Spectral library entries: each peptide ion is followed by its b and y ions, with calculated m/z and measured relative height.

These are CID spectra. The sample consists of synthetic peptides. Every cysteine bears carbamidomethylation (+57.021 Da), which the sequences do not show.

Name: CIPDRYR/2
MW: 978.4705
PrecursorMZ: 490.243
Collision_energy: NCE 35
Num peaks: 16
175.119 185 y1
274.122 540 b2
305.159 4 y4++
321.655 12 b5++
338.182 428 y2
353.685 999 y5++
371.175 24 b3
403.187 17 b6++
410.227 133 y6++
486.202 1 b4
494.283 112 y3
609.310 36 y4
642.303 87 b5
706.363 567 y5
805.366 185 b6
819.447 4 y6

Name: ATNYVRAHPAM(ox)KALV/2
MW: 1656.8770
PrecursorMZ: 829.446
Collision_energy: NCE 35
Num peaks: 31
287.135 5 b3
302.207 1 y3
373.217 8 y7++
430.302 48 y4
450.198 16 b4
457.236 5 b8++
541.281 35 b10++
549.267 9 b5
555.316 12 y10++
577.338 34 y5
614.798 58 b11++
648.375 22 y6
678.846 267 b12++
686.382 12 y12++
705.368 549 b6
714.364 298 b13++
743.403 25 y13++
745.428 375 y7
770.906 999 b14++
776.405 96 b7
882.487 27 y8
913.464 957 b8
953.524 20 y9
1010.517 34 b9
1081.554 132 b10
1109.625 34 y10
1208.693 12 y11
1228.589 61 b11
1356.684 2 b12
1371.757 2 y12
1485.799 3 y13

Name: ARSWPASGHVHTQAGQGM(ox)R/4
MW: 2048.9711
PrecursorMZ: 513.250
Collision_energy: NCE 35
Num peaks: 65
158.092 4 b3++
161.581 1 y2++
175.119 46 y1
190.092 4 y3++
228.146 36 b2
251.132 30 b4++
254.121 27 y4++
282.632 77 y5++
299.658 440 b5++
315.178 83 b3
317.491 6 b9+++
318.150 50 y6++
322.154 22 y2
334.491 26 y9+++
335.177 285 b6++
350.514 4 b10+++
378.693 99 b7++
379.176 305 y3
382.179 42 y7++
396.200 45 b11+++
407.204 120 b8++
413.200 106 y11+++
429.883 126 b12+++
432.703 212 y8++
461.218 470 y13+++
472.569 717 b13+++
475.733 138 b9++
484.897 82 y14+++
496.248 913 b14+++
501.233 760 y9++
501.257 760 b4
507.234 994 y4
515.255 19 b15+++
517.248 7 y15+++
525.267 54 b10++
550.767 72 y10++
557.941 242 b16+++
564.256 462 y5
576.949 83 b17+++
579.274 12 y16+++
593.797 304 b11++
598.310 29 b5
619.296 187 y11++
625.960 65 b18+++
635.293 686 y6
644.321 176 b12++
647.807 202 y12++
660.319 52 y18+++
669.347 198 b6
691.323 999 y13++
708.350 130 b13++
726.842 179 y14++
743.869 156 b14++
756.379 40 b7
763.352 78 y7
772.379 112 b15++
775.368 27 y15++
813.400 46 b8
836.409 23 b16++
864.399 16 y8
868.408 5 y16++
950.459 5 b9
1001.458 31 y9
1049.528 22 b10
1100.527 5 y10